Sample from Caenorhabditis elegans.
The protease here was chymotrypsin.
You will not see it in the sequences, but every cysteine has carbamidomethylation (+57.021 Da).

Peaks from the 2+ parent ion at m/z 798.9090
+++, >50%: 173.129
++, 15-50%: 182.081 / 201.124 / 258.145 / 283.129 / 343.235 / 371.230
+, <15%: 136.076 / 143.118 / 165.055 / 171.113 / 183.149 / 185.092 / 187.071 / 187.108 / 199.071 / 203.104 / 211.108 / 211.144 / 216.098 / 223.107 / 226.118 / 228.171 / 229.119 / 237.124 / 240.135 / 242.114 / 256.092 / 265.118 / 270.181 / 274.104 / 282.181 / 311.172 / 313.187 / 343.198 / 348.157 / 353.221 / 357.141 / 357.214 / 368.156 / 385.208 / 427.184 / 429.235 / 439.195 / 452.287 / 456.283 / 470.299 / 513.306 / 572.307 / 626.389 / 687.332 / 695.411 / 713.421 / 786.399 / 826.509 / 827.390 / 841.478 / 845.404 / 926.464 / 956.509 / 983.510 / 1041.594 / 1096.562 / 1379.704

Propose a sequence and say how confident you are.
TVGIVKDISQDGTTY (0.99)

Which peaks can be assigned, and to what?
136.076 -> imm Y, 143.118 -> internal-GI-CO, 171.113 -> internal-GI, 173.129 -> a2, 182.081 -> y1, 185.092 -> internal-TT-H2O, 201.124 -> b2, 203.104 -> internal-TT, 216.098 -> internal-SQ, 228.171 -> internal-VK, 229.119 -> internal-DI, 240.135 -> b3-H2O, 256.092 -> internal-DGT-H2O, 258.145 -> b3, 265.118 -> y2-H2O, 270.181 -> internal-VGI, 274.104 -> internal-DGT, 283.129 -> y2, 343.198 -> internal-VKD, 343.235 -> a4, 353.221 -> b4-H2O, 357.214 -> b7++, 371.230 -> b4, 452.287 -> b5-H2O, 456.283 -> internal-IVKD, 470.299 -> b5, 695.411 -> b7-H2O, 713.421 -> b7, 826.509 -> b8, 1041.594 -> b10

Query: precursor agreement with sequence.
The m/z should be 798.9094 in theory, so the error is -0.5 ppm.

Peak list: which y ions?
y1 and y2.

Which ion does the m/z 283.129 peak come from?
You are looking at y2 at m/z 283.129, which corresponds to the last 2 residues (TY), charge 1+.

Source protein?
Replication protein A C-terminal domain-containing protein (rpa-2, Q95Y97), residues 71 to 85.